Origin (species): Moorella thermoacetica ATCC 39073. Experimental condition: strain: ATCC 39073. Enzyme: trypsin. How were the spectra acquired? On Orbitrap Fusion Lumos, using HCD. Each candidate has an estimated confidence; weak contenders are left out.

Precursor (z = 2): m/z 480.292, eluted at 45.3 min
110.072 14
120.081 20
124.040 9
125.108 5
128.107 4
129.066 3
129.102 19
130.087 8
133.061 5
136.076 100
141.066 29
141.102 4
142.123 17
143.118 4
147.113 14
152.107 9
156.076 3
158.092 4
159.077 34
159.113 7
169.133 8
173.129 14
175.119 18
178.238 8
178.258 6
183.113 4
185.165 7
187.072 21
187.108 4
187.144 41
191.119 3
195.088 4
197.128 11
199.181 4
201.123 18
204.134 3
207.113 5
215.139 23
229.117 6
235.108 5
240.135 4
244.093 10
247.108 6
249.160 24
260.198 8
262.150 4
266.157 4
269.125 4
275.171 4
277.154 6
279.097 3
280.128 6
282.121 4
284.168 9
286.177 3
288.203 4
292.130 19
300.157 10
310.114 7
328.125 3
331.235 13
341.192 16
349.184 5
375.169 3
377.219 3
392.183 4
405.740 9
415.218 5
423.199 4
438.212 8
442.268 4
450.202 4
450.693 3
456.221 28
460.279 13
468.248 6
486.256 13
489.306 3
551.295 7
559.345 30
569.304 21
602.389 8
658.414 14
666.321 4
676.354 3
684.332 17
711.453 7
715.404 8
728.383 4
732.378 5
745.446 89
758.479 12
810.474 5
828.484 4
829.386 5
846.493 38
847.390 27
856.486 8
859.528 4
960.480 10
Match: LTSVVEALK - 99%
Order not fixed by the main ion series: none
Peak assignments:
- y1 +K, 147.113
- y2 +L, 260.198
- y3 +A, 331.235
- y4 +E, 460.279
- y5 +V, 559.345
- y6 +V, 658.414
- y7 +S, 745.446
- y8 +T, 846.493
- b2 +LT, 215.139
- y1-H2O, 129.102
- y1-NH3, 130.087
- y4-H2O, 442.268
- y8-H2O, 828.484
- b2-H2O, 197.128
- a2, 187.144
- int. SVV, 286.177
- int. VEA, 300.157
- int. SVVE, 415.218
Another precursor seems to contribute: GEGAYLYDIDGHK/3 at m/z 479.89, with b2 187.072, b3 244.093, y3 341.192, y4 456.221, y5 569.304, y6 684.332, y8 960.480